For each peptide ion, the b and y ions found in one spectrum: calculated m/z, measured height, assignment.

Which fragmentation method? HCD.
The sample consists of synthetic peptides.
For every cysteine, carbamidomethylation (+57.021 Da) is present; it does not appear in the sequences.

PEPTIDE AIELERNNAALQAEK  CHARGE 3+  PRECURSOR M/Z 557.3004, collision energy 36
  147.113[90] <y1>
  185.128[95] <b2>
  276.155[35] <y2>
  314.171[16] <b3>
  347.193[75] <y3>
  475.251[32] <y4>
  506.265[7] <b9++>
  557.802[25] <y10++>
  588.335[34] <y5>
  622.323[17] <y11++>
  659.372[39] <y6>
  678.865[44] <y12++>
  712.399[4] <b6>
  730.409[7] <y7>
  743.386[100] <y13++>
  826.442[7] <b7>
  940.485[13] <b8>
  1011.522[65] <b9>
  1082.559[7] <b10>

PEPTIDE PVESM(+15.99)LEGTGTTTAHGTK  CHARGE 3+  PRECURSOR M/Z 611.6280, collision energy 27
  147.113[14] <y1>
  197.128[69] <b2>
  305.182[34] <y3>
  307.666[8] <y6++>
  326.171[36] <b3>
  358.190[13] <y7++>
  408.714[17] <y8++>
  413.203[8] <b4>
  437.225[31] <y9++>
  442.241[22] <y4>
  487.749[21] <y10++>
  513.278[26] <y5>
  516.259[38] <y11++>
  560.238[49] <b5>
  580.781[100] <y12++>
  614.326[41] <y6>
  637.323[15] <y13++>
  673.323[48] <b6>
  715.373[57] <y7>
  754.357[36] <y15++>
  764.851[13] <b15++>
  802.365[33] <b7>
  816.421[37] <y8>
  818.878[97] <y16++>
  868.412[34] <y17++>
  873.442[72] <y9>
  974.490[17] <y10>
  1031.512[56] <y11>

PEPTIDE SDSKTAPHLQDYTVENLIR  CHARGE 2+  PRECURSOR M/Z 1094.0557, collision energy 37
  175.119[37] <y1>
  203.066[17] <b2>
  401.287[11] <y3>
  418.193[7] <b4>
  515.330[43] <y4>
  519.241[33] <b5>
  590.278[24] <b6>
  644.373[13] <y5>
  743.441[14] <y6>
  750.894[22] <y12++>
  799.420[24] <y13++>
  824.390[7] <b8>
  834.939[8] <y14++>
  844.489[16] <y7>
  937.474[12] <b9>
  949.510[6] <y16++>
  993.026[11] <y17++>
  1007.552[81] <y8>
  1122.579[35] <y9>
  1180.559[7] <b11>
  1250.638[58] <y10>
  1363.722[61] <y11>
  1500.781[23] <y12>
  1597.833[100] <y13>
  1668.870[13] <y14>

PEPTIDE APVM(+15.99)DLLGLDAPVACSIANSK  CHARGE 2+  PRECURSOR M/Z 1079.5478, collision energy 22
  147.113[4] <y1>
  169.097[4] <b2>
  234.145[16] <y2>
  348.188[18] <y3>
  415.201[14] <b4>
  419.225[26] <y4>
  530.228[18] <b5>
  532.309[8] <y5>
  619.341[15] <y6>
  643.312[41] <b6>
  756.396[84] <b7>
  779.372[16] <y7>
  813.417[20] <b8>
  850.409[31] <y8>
  926.502[56] <b9>
  945.969[9] <y18++>
  949.477[7] <y9>
  995.503[5] <y19++>
  1041.529[58] <b10>
  1044.029[10] <y20++>
  1046.530[78] <y10>
  1112.566[54] <b11>
  1117.567[64] <y11>
  1232.594[79] <y12>
  1308.687[16] <b13>
  1345.678[22] <y13>
  1379.724[6] <b14>
  1402.699[100] <y14>
  1515.784[28] <y15>
  1539.755[7] <b15>
  1628.868[5] <y16>
  1739.871[9] <b17>
  1743.895[5] <y17>

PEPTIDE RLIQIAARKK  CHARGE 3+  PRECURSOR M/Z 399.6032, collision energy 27
  147.113[46] <y1>
  256.171[39] <b4++>
  270.192[19] <b2>
  275.208[9] <y2>
  383.277[53] <b3>
  502.346[48] <y4>
  511.335[100] <b4>
  525.848[35] <b9++>
  573.383[96] <y5>
  624.419[22] <b5>
  686.467[33] <y6>

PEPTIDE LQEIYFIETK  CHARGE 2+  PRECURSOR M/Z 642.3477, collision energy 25
  147.113[2] <y1>
  242.150[69] <b2>
  248.160[7] <y2>
  371.193[31] <b3>
  377.203[9] <y3>
  400.713[1] <y6++>
  457.255[1] <y7++>
  484.277[8] <b4>
  490.287[7] <y4>
  521.776[1] <y8++>
  585.806[11] <y9++>
  637.356[15] <y5>
  647.340[2] <b5>
  794.408[2] <b6>
  800.419[38] <y6>
  907.492[1] <b7>
  913.503[25] <y7>
  1036.535[1] <b8>
  1042.546[100] <y8>
  1137.583[1] <b9>
  1170.604[4] <y9>

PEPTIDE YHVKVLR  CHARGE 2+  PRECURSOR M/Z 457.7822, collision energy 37
  175.119[28] <y1>
  288.203[5] <y2>
  301.130[78] <b2>
  307.721[1] <y5++>
  376.250[37] <y6++>
  387.271[11] <y3>
  400.198[11] <b3>
  515.366[68] <y4>
  614.435[100] <y5>
  627.361[1] <b5>
  751.494[6] <y6>

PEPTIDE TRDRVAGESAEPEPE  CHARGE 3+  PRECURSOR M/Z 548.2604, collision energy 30
  148.060[3] <y1>
  245.113[59] <y2>
  258.156[1] <b2>
  373.183[1] <b3>
  443.230[1] <b8++>
  471.209[1] <y4>
  486.746[1] <b9++>
  522.265[2] <b10++>
  586.786[25] <b11++>
  635.313[5] <b12++>
  699.834[100] <b13++>
  1172.565[1] <b11>

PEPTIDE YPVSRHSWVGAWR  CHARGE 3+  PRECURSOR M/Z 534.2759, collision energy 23
  175.119[2] <y1>
  261.123[20] <b2>
  294.666[2] <y5++>
  360.192[7] <b3>
  370.696[6] <b6++>
  414.212[8] <b7++>
  431.222[7] <y7++>
  489.257[34] <y4>
  507.251[18] <b8++>
  556.785[23] <b9++>
  585.296[6] <b10++>
  588.325[24] <y5>
  621.318[44] <y10++>
  670.852[100] <y11++>
  719.379[72] <y12++>
  740.384[3] <b6>
  774.405[4] <y6>

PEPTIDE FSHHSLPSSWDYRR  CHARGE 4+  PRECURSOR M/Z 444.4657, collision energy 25
  175.119[2] <y1>
  235.108[1] <b2>
  247.645[32] <y3++>
  255.116[1] <b4++>
  298.632[6] <b5++>
  355.174[12] <b6++>
  356.174[22] <y8+++>
  372.167[1] <b3>
  403.701[1] <b7++>
  441.714[4] <y6++>
  468.565[3] <y11+++>
  485.230[14] <y7++>
  490.733[1] <b9++>
  494.283[2] <y3>
  509.226[2] <b4>
  514.252[9] <y12+++>
  533.757[100] <y8++>
  543.262[16] <y13+++>
  590.299[3] <y9++>
  596.258[8] <b5>
  609.310[1] <y4>
  633.815[7] <y10++>
  641.286[2] <b11++>
  702.344[8] <y11++>
  709.342[6] <b6>

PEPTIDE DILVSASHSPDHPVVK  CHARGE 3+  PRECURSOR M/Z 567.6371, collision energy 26
  147.113[10] <y1>
  173.128[11] <y3++>
  229.118[59] <b2>
  246.181[6] <y2>
  342.202[30] <b3>
  441.271[5] <b4>
  442.302[10] <y4>
  528.303[10] <b5>
  551.786[9] <y10++>
  579.361[7] <y5>
  587.304[11] <y11++>
  630.304[3] <b12++>
  630.820[85] <y12++>
  680.354[84] <y13++>
  686.372[9] <b7>
  736.896[100] <y14++>
  791.441[7] <y7>
  878.473[9] <y8>